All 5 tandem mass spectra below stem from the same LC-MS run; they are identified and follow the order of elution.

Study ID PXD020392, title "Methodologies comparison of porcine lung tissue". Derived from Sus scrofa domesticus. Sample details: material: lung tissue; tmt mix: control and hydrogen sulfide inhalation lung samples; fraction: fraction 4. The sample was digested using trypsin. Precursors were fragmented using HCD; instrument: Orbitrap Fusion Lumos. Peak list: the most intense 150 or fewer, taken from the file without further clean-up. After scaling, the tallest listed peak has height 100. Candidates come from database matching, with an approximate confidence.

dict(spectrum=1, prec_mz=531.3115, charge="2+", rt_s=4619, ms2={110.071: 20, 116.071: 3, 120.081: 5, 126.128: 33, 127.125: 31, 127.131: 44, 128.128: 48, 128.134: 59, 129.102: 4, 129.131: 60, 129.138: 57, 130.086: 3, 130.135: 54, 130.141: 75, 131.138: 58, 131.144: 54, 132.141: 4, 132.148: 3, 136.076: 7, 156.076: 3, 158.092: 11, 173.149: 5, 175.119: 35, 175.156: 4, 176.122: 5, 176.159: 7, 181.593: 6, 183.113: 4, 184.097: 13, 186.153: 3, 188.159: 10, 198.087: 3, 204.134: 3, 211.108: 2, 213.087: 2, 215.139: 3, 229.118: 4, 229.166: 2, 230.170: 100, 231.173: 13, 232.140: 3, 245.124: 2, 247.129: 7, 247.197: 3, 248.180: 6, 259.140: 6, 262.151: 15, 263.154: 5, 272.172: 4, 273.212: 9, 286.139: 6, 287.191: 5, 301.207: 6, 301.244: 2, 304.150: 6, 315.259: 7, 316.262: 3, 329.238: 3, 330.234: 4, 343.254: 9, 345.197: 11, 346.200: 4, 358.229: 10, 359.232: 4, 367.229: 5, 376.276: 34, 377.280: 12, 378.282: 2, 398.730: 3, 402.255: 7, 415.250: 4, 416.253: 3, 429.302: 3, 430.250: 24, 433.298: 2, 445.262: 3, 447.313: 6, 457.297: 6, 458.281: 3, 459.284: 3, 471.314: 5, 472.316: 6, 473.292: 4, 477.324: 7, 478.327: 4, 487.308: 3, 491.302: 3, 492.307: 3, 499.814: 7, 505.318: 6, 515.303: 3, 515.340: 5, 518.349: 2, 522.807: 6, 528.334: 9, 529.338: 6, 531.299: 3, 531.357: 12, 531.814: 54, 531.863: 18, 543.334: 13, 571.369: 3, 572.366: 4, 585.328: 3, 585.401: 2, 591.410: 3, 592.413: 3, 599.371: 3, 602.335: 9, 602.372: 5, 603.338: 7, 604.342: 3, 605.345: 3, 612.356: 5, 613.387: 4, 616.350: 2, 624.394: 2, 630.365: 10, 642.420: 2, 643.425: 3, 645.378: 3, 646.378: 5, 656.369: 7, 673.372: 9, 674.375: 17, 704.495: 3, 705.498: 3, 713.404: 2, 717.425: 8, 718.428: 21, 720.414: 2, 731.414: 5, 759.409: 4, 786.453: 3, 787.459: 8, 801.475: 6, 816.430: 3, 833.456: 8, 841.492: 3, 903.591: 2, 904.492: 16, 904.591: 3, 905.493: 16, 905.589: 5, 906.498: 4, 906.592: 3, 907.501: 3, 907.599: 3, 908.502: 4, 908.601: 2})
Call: [+229.1629]-DIGSALTR
Chance of being right: 0.90
Alternative assignments: none found
Fragment ions: 126.13 reporter, 127.13 reporter, 127.13 reporter, 128.13 reporter, 128.13 reporter, 129.13 reporter, 129.14 reporter, 130.14 reporter, 130.14 reporter, 131.14 reporter, 131.14 reporter, 132.14 reporter isotope, 132.15 reporter isotope, 158.09 y1-NH3, 175.12 y1, 176.12 y1 isotope, 230.17 intact tag, 231.17 intact tag isotope, 259.14 y2-NH3, 345.20 b1, 346.20 b1 isotope, 458.28 b2, 487.31 a3, 515.30 b3, 602.34 b4, 603.34 b4 isotope, 604.34 b4 2nd isotope, 645.38 a5, 673.37 b5, 717.43 y7, 786.45 b6

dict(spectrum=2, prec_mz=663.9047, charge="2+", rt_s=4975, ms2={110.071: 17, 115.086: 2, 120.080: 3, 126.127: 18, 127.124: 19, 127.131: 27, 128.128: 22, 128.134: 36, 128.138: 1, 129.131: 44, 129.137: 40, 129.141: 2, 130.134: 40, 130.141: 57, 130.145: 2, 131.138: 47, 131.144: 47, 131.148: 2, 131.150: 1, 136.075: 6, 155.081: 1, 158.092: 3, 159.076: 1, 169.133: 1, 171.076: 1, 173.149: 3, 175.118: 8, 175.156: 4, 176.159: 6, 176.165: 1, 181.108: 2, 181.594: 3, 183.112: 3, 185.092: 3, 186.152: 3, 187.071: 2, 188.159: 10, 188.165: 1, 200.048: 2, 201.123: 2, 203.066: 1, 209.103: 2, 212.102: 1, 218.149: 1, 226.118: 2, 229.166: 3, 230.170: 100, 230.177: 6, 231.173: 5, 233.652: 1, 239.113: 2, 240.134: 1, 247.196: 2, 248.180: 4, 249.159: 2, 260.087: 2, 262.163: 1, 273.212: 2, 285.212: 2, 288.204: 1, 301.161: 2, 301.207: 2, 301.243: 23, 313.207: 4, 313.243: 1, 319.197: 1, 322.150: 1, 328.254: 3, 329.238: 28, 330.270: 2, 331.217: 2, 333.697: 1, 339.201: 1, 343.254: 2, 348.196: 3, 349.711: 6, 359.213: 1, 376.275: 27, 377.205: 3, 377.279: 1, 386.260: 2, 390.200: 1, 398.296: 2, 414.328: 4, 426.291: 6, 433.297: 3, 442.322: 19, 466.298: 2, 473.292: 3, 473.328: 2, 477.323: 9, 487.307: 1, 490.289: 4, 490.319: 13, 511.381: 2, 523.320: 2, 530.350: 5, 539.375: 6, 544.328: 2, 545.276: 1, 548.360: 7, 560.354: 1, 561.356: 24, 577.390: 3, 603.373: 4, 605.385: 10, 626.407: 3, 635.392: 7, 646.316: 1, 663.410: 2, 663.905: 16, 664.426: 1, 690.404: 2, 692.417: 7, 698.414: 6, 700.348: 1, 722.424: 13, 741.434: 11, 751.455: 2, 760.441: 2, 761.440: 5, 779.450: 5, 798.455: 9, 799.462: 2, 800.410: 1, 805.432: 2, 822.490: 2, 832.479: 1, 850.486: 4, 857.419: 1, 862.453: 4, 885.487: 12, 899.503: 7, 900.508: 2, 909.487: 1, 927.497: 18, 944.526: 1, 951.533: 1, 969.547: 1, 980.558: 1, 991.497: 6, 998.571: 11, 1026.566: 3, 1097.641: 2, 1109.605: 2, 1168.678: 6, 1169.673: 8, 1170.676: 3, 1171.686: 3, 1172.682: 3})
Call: [+229.1629]-VLYSSATK[+229.1629]
Chance of being right: 0.99
Alternative assignments: none found
Fragment ions: 126.13 reporter, 127.12 reporter, 127.13 reporter, 128.13 reporter, 128.13 reporter, 128.14 reporter, 129.13 reporter, 129.14 reporter, 129.14 reporter, 130.13 reporter, 130.14 reporter, 130.15 reporter, 131.14 reporter, 131.14 reporter, 131.15 reporter, 131.15 reporter, 136.08 immonium Y, 230.17 intact tag, 231.17 intact tag isotope, 301.24 a1, 329.24 b1, 376.28 y1, 377.28 y1 isotope, 414.33 a2, 442.32 b2, 477.32 y2, 530.35 y3-H2O, 548.36 y3, 577.39 a3, 605.39 b3, 635.39 y4, 663.91 parent(2+), 664.43 a4, 692.42 b4, 722.42 y5, 751.46 a5, 761.44 b5-H2O, 779.45 b5, 822.49 a6, 832.48 b6-H2O, 850.49 b6, 885.49 y6, 951.53 b7, 980.56 y7-H2O, 998.57 y7
Probably mixed in: [+229.1629]-M[+15.9949]LLSDGEVTTHANK[+229.1629] (3+), giving 490.29 b2, 490.32 y2, 561.36 y3, 603.37 b3, 690.40 b4, 698.41 y4, 799.46 y5, 805.43 b5, 862.45 b6, 900.51 y6, 991.50 b7

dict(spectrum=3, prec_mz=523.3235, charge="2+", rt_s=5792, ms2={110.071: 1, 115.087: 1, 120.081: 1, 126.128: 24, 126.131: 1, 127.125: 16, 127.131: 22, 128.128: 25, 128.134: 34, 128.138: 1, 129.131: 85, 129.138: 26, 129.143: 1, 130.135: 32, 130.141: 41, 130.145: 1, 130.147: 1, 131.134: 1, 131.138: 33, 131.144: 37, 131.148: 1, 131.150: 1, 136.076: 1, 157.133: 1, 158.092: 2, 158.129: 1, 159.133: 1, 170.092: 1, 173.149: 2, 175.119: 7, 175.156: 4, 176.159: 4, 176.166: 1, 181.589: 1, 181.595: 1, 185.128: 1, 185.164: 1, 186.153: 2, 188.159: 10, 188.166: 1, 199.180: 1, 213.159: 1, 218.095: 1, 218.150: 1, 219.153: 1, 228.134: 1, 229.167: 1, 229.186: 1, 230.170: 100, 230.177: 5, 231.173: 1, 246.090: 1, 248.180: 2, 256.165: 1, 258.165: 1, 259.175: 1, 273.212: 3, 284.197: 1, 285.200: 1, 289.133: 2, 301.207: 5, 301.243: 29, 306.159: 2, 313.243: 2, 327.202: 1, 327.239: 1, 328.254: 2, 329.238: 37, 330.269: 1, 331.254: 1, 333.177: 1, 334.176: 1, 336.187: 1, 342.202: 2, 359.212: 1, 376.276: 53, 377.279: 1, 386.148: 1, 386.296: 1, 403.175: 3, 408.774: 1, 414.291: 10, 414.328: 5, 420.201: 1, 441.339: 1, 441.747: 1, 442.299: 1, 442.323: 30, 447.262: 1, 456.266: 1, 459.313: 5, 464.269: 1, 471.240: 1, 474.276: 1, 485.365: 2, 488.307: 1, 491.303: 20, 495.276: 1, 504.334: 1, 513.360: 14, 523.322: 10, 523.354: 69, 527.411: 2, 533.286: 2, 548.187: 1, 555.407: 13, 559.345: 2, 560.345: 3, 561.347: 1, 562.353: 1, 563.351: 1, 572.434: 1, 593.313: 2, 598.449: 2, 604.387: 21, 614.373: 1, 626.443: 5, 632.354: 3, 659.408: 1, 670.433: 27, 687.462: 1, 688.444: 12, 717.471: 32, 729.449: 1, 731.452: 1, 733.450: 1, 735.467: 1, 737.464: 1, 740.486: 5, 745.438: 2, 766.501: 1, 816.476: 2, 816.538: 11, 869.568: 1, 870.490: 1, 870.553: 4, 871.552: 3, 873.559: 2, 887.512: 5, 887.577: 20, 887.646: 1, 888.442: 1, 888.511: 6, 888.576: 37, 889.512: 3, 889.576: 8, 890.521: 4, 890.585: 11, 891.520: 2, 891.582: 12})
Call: [+229.1629]-ALVINMR
Chance of being right: 0.90
Alternative assignments: none found
Fragment ions: 126.13 reporter, 126.13 reporter, 127.13 reporter, 127.13 reporter, 128.13 reporter, 128.13 reporter, 128.14 reporter, 129.13 reporter, 129.14 reporter, 129.14 reporter, 130.14 reporter, 130.14 reporter, 130.15 reporter, 130.15 reporter, 131.13 reporter, 131.14 reporter, 131.14 reporter, 131.15 reporter, 131.15 reporter, 158.09 y1-NH3, 175.12 y1, 230.17 intact tag, 231.17 intact tag isotope, 273.21 a1, 289.13 y2-NH3, 301.21 b1, 306.16 y2, 386.30 a2, 403.18 y3-NH3, 414.29 b2, 420.20 y3, 485.37 a3, 513.36 b3, 523.32 parent(2+), 533.29 y4, 598.45 a4, 626.44 b4, 632.35 y5, 740.49 b5, 745.44 y6

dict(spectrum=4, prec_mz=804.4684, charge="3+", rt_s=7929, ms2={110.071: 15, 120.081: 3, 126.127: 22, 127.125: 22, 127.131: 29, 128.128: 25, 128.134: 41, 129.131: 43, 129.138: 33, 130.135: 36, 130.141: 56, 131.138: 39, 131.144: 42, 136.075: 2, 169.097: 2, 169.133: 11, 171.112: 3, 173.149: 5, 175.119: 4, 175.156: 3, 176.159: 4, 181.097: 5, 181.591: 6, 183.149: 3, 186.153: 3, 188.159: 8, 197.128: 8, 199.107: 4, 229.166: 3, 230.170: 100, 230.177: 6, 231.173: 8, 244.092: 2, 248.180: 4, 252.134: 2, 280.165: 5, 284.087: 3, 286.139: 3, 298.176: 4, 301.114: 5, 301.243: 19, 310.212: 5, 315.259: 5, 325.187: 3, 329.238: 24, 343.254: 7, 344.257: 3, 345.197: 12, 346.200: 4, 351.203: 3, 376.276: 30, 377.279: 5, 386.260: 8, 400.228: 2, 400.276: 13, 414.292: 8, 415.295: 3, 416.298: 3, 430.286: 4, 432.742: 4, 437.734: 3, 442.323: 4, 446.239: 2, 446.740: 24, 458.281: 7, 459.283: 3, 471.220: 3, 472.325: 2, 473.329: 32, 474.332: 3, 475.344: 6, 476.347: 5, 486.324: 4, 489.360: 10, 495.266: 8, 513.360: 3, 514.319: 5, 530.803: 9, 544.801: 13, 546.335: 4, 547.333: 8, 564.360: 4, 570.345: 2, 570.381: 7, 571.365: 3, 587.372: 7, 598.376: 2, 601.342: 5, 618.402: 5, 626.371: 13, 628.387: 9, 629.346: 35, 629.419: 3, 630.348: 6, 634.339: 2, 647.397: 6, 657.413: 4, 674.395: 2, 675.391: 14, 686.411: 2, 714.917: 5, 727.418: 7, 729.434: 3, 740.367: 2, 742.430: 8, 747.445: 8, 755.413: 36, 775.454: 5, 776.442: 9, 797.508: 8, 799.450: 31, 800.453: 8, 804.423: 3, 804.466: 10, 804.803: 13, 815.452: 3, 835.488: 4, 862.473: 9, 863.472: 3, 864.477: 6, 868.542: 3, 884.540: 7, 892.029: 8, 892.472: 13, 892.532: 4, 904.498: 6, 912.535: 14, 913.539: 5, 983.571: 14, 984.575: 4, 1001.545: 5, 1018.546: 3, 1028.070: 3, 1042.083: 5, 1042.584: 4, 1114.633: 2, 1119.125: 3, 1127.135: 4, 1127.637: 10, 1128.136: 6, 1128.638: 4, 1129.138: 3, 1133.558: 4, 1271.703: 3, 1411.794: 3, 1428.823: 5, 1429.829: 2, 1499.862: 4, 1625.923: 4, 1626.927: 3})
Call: [+229.1629]-VGQDLGIAPTVIRDEELK[+229.1629]
Chance of being right: 0.99
Alternative assignments: none found
Fragment ions: 126.13 reporter, 127.13 reporter, 127.13 reporter, 128.13 reporter, 128.13 reporter, 129.13 reporter, 129.14 reporter, 130.14 reporter, 130.14 reporter, 131.14 reporter, 131.14 reporter, 230.17 intact tag, 231.17 intact tag isotope, 280.17 int PTV-H2O, 286.14 int DLG, 298.18 int PTV, 301.11 int GQD, 301.24 a1, 329.24 b1, 376.28 y1, 377.28 y1 isotope, 386.26 b2, 486.32 a3, 489.36 y2, 514.32 b3, 618.40 y3, 629.35 b4, 630.35 b4 isotope, 714.92 y10(2+), 729.43 y4-H2O, 742.43 b5, 747.45 y4, 799.45 b6, 800.45 b6 isotope, 804.47 parent(3+), 804.80 parent(3+) isotope, 835.49 y13(2+), 862.47 y5, 863.47 y5 isotope, 884.54 a7, 892.03 y14(2+), 892.53 y14(2+) isotope, 912.54 b7, 913.54 b7 isotope, 983.57 b8, 984.58 b8 isotope, 1001.55 y6-NH3, 1042.08 y17(2+), 1042.58 y17(2+) isotope, 1114.63 y7-NH3, 1411.79 y10-NH3, 1428.82 y10, 1429.83 y10 isotope, 1499.86 y11
Probably mixed in: [+229.1629]-VAPEEHPVLLTEAPLNPK[+229.1629] (3+), giving 400.28 b2, 473.33 y2, 587.37 y3, 626.37 b4, 755.41 b5, 797.51 y5, 868.54 y6, 892.47 b6

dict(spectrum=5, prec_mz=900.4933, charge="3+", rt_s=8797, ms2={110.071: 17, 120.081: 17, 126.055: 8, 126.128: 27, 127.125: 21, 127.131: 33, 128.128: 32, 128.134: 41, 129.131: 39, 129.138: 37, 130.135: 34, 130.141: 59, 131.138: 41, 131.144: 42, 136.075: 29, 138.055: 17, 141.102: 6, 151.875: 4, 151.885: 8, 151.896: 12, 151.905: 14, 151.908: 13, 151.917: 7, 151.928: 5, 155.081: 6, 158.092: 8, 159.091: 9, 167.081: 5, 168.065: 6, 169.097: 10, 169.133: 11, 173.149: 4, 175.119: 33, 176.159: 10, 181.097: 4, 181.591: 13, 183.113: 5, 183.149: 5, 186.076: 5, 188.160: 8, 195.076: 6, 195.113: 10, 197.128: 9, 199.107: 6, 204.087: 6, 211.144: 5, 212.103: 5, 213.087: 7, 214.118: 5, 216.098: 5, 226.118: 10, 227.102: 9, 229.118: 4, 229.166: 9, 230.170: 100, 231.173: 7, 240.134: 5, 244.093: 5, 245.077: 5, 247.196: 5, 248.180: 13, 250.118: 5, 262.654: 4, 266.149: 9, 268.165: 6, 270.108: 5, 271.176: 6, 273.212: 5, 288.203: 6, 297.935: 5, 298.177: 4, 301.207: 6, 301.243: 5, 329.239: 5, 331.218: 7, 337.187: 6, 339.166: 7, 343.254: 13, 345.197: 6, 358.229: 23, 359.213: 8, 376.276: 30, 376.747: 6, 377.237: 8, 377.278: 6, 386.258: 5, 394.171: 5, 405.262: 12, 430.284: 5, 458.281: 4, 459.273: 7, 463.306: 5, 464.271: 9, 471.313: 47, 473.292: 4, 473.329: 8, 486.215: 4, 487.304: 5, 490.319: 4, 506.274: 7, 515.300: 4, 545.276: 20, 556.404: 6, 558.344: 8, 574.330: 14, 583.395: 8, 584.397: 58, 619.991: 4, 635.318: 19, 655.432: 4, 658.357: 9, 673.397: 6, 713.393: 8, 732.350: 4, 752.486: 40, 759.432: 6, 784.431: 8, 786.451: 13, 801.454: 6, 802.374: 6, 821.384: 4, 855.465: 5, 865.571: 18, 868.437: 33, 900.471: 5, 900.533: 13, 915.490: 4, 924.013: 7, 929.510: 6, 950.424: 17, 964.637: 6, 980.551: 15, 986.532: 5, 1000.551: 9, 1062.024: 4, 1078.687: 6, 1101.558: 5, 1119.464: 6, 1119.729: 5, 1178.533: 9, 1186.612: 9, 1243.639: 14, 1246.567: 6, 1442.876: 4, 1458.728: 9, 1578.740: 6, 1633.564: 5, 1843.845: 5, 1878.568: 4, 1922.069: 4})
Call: [+229.1629]-QLIPALVNYSQGGEAQQVSQAIR
Chance of being right: 0.99
Alternative assignments: none found
Fragment ions: 126.13 reporter, 127.13 reporter, 127.13 reporter, 128.13 reporter, 128.13 reporter, 129.13 reporter, 129.14 reporter, 130.14 reporter, 130.14 reporter, 131.14 reporter, 131.14 reporter, 136.08 immonium Y, 158.09 y1-NH3, 175.12 y1, 230.17 intact tag, 231.17 intact tag isotope, 244.09 int GGE, 271.18 y2-NH3, 288.20 y2, 358.23 b1, 471.31 b2, 556.40 a3, 574.33 y5, 584.40 b3, 658.36 int PALVNY, 673.40 y6, 752.49 b5, 784.43 y7-NH3, 801.45 y7, 865.57 b6, 929.51 y8, 964.64 b7, 1000.55 y9, 1078.69 b8, 1186.61 y11, 1243.64 y12, 1458.73 y14
Probably mixed in: [+229.1629]-M[+15.9949]FVLDEADEMLSR (2+), giving 506.27 y4, 635.32 y5, 821.38 y7, 950.42 y8, 1178.53 y10